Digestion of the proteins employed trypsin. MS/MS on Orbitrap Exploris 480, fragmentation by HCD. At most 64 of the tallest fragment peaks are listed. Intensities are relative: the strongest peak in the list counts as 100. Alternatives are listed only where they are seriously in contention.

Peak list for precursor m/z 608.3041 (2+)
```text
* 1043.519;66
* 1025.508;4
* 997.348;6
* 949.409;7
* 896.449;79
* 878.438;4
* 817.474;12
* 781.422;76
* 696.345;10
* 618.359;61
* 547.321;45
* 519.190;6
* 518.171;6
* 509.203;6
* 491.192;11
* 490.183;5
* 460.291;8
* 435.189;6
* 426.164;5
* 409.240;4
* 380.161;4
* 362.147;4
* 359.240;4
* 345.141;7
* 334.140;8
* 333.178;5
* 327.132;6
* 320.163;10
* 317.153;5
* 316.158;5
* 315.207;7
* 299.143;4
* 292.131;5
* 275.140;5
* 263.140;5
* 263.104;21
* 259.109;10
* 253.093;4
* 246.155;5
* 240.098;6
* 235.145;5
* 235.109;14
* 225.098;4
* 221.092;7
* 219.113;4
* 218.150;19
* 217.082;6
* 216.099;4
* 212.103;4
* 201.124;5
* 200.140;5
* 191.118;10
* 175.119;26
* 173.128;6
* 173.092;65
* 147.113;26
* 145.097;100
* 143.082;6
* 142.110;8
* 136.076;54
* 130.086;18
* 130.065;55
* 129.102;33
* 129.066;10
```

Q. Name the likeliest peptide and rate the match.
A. TAFDYASTLAR 99%

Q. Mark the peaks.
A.
ion	m/z
Y immonium	136.076
a2	145.097
b2	173.092
y1	175.119
int(AF-CO)	191.118
int(AF)	219.113
int(YA)	235.109
y2	246.155
int(FD)	263.104
b3	320.163
int(AFD)	334.140
y3	359.240
int(FDY)	426.164
b4	435.189
y4	460.291
y5	547.321
y6	618.359
y7	781.422
y8-H2O	878.438
y8	896.449
y9-H2O	1025.508
y9	1043.519

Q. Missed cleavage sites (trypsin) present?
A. Missed cleavages: none.

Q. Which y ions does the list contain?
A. y1, y2, y3, y4, y5, y6, y7, y8 and y9.

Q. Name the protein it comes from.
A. Beta-galactosidase (100302607, A0A8R2R023), residues 2232 to 2242.

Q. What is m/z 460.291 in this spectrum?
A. For m/z 460.291, the assignment is y4: the last 4 residues (TLAR), charge 1+.